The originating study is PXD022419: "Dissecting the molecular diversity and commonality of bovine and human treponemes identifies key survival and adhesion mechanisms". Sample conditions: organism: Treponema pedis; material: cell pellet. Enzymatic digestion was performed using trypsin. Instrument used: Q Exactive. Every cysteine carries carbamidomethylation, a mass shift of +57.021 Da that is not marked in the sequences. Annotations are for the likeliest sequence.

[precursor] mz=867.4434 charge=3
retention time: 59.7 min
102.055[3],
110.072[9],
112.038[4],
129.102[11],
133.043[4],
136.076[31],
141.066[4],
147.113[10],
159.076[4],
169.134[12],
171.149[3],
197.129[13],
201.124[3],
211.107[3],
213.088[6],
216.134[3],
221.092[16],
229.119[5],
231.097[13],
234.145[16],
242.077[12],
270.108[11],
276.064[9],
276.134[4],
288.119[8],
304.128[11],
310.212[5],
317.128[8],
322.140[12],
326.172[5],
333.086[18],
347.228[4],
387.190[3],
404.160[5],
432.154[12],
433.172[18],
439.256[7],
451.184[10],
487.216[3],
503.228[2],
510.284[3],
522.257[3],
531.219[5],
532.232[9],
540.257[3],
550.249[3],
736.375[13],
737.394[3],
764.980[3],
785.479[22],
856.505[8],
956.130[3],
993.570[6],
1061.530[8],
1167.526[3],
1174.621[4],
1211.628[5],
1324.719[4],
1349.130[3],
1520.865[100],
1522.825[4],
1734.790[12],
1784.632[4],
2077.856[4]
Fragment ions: 147.113 is y1 | 234.145 is y2 | 347.228 is y3 | 785.479 is y7 | 856.505 is y8 | 993.570 is y9 | 1211.628 is y11 | 1324.719 is y12 | 1520.865 is y14 | 221.092 is b2 | 322.140 is b3 | 451.184 is b4 | 550.249 is b5 | 129.102 is y1-H2O | 216.134 is y2-H2O | 304.128 is b3-H2O | 433.172 is b4-H2O | 532.232 is b5-H2O | 522.257 is a5 | 141.066 is int GT-H2O | 159.076 is int GT | 169.134 is int VP-CO | 197.129 is int VP | 201.124 is int LS | 211.107 is int EV-H2O | 213.088 is int TE-H2O | 229.119 is int EV | 231.097 is int TE | 270.108 is int GTE-H2O | 276.064 is int DC | 288.119 is int GTE | 310.212 is int PVL | 317.128 is int CGV | 326.172 is int PVE | 333.086 is int DCG | 432.154 is int VDCG | 439.256 is int PVEI | 102.055 is imm. E | 110.072 is imm. H | 133.043 is imm. C(cam) | 136.076 is imm. Y
Peptide call: YGTEVVDCGVPVLSMHAPVEIISK
Probability correct: 99%
Modified residues: only the fixed ones; Elemental formula: C115H186N28O36S2; Calculated mass: 2599.3026 Da; Cleavages seen: 13 of 23; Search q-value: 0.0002; Protein: M18 family aminopeptidase (TPE_1815, S6A8R5); Position in protein: 430-453; Measured neutral mass: 2599.308 Da